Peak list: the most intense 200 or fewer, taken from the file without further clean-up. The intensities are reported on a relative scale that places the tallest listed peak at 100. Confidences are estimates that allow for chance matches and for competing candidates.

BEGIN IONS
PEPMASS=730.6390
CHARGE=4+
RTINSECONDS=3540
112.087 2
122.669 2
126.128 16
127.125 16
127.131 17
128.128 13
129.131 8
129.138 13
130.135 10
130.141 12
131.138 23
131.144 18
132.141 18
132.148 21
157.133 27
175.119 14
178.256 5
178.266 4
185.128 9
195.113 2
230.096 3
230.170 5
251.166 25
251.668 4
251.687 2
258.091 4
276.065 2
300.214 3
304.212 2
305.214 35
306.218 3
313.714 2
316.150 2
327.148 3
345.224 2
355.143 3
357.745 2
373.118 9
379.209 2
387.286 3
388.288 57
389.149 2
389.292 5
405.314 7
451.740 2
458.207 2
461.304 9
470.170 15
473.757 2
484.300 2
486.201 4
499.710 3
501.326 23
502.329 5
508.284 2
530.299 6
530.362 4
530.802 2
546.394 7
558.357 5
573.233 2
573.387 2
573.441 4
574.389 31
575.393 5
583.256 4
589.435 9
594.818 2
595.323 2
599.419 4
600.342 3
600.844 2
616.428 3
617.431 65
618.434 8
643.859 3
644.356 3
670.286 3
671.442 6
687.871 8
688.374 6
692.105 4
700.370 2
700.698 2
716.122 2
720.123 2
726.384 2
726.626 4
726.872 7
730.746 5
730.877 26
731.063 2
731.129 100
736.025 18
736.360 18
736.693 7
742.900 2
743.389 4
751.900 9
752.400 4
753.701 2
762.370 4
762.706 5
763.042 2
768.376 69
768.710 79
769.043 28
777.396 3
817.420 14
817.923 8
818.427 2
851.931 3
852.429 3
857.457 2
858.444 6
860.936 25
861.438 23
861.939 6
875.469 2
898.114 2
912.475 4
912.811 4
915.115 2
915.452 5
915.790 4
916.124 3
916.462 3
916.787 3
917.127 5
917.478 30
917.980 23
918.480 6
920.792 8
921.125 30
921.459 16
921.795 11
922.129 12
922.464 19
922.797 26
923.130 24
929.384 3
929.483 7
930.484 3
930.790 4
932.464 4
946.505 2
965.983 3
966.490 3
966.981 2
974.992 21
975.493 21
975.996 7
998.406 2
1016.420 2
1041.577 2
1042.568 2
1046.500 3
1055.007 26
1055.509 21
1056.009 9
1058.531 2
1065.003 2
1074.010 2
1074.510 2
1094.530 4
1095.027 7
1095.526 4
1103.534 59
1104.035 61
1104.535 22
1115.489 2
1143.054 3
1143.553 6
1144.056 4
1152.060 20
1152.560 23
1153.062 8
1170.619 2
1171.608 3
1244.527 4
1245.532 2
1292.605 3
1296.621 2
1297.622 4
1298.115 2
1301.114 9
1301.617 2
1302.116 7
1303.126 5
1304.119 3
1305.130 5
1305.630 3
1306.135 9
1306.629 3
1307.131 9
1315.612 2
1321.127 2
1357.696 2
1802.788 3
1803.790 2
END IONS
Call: ALK[TMTpro]PPC[Carbamidomethyl]DLSMQSVEIAGTTDGIRR
ID confidence: confident
Modified residues: a TMTpro tag on K3 and carbamidomethylation on C6 | Precursor error: -0.3 ppm | Bonds covered: 17 of 23 | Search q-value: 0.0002 | Taxon: Mus musculus | Order not fixed by the main ion series: A1-L2, G17-D20, G21-R23
Fragment ions:
m/z 112.087: immonium R-NH3
m/z 126.128: tag reporter
m/z 127.125: tag reporter
m/z 127.131: tag reporter
m/z 128.128: tag reporter
m/z 129.131: tag reporter
m/z 129.138: tag reporter
m/z 130.135: tag reporter
m/z 130.141: tag reporter
m/z 131.138: tag reporter
m/z 131.144: tag reporter
m/z 132.141: tag reporter
m/z 132.148: tag reporter
m/z 157.133: a2
m/z 175.119: y1
m/z 185.128: b2
m/z 195.113: PP internal
m/z 230.096: PC[Carbamidomethyl]-CO internal
m/z 251.166: y4 2+
m/z 251.668: y4 2+ isotope
m/z 258.091: PC[Carbamidomethyl] internal
m/z 276.065: C[Carbamidomethyl]D internal
m/z 300.214: b3-H2O 2+
m/z 305.214: tag ion
m/z 306.218: tag ion isotope
m/z 316.150: DLS internal
m/z 355.143: PPC[Carbamidomethyl] internal
m/z 357.745: b4 2+
m/z 373.118: PC[Carbamidomethyl]D internal
m/z 389.149: C[Carbamidomethyl]DL internal
m/z 470.170: PPC[Carbamidomethyl]D internal
m/z 473.757: y9 2+
m/z 484.300: y4-NH3
m/z 486.201: PC[Carbamidomethyl]DL internal
m/z 501.326: y4
m/z 502.329: y4 isotope
m/z 530.299: y10 2+
m/z 530.362: K[TMTpro]P internal
m/z 530.802: y10 2+ isotope
m/z 546.394: LK[TMTpro] internal
m/z 573.233: PC[Carbamidomethyl]DLS internal
m/z 583.256: PPC[Carbamidomethyl]DL internal
m/z 589.435: a3
m/z 594.818: y11 2+
m/z 595.323: y11 2+ isotope
m/z 599.419: b3-H2O
m/z 600.342: b8 2+
m/z 600.844: b8 2+ isotope
m/z 617.431: b3
m/z 618.434: b3 isotope
m/z 643.859: b9 2+
m/z 644.356: y12 2+
m/z 670.286: PPC[Carbamidomethyl]DLS internal
m/z 687.871: y13 2+
m/z 688.374: y13 2+ isotope
m/z 700.370: y6-NH3
m/z 726.384: parent-NH3 4+
m/z 736.025: y20 3+
m/z 736.360: y20 3+ isotope
m/z 736.693: y20 3+ 2nd isotope
m/z 742.900: y14-H2O 2+
m/z 743.389: y14-NH3 2+
m/z 751.900: y14 2+
m/z 752.400: y14 2+ isotope
m/z 768.376: y21 3+
m/z 768.710: y21 3+ isotope
m/z 769.043: y21 3+ 2nd isotope
m/z 817.420: y15 2+
m/z 817.923: y15 2+ isotope
m/z 818.427: y15 2+ 2nd isotope
m/z 851.931: y16-H2O 2+
m/z 852.429: y16-H2O 2+ isotope
m/z 857.457: y8-H2O
m/z 858.444: y8-NH3
m/z 860.936: y16 2+
m/z 861.438: y16 2+ isotope
m/z 861.939: y16 2+ 2nd isotope
m/z 875.469: y8
m/z 912.475: y22 3+
m/z 912.811: y22 3+ isotope
m/z 917.478: y17 2+
m/z 917.980: y17 2+ isotope
m/z 918.480: y17 2+ 2nd isotope
m/z 929.483: y9-NH3
m/z 930.484: y9-NH3 isotope
m/z 946.505: y9
m/z 965.983: y18-H2O 2+
m/z 966.490: y18-H2O 2+ isotope
m/z 974.992: y18 2+
m/z 975.493: y18 2+ isotope
m/z 975.996: y18 2+ 2nd isotope
m/z 1041.577: y10-H2O
m/z 1046.500: y19-NH3 2+
m/z 1055.007: y19 2+
m/z 1055.509: y19 2+ isotope
m/z 1056.009: y19 2+ 2nd isotope
m/z 1094.530: y20-H2O 2+
m/z 1095.027: y20-NH3 2+
m/z 1095.526: y20-NH3 2+ isotope
m/z 1103.534: y20 2+
m/z 1104.035: y20 2+ isotope
m/z 1104.535: y20 2+ 2nd isotope
m/z 1143.054: y21-H2O 2+
m/z 1143.553: y21-NH3 2+
m/z 1144.056: y21-NH3 2+ isotope
m/z 1152.060: y21 2+
m/z 1152.560: y21 2+ isotope
m/z 1153.062: y21 2+ 2nd isotope
m/z 1170.619: y11-H2O
m/z 1171.608: y11-NH3
m/z 1357.696: y13-NH3

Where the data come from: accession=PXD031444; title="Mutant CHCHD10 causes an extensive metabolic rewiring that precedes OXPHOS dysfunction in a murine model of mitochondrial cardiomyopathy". Material from Mus musculus was analysed. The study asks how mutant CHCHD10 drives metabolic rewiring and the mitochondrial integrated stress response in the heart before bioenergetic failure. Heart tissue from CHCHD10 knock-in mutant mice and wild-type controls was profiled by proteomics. Digestion was done with trypsin. The measurements used Orbitrap Fusion Lumos as the mass spectrometer and HCD for fragmentation.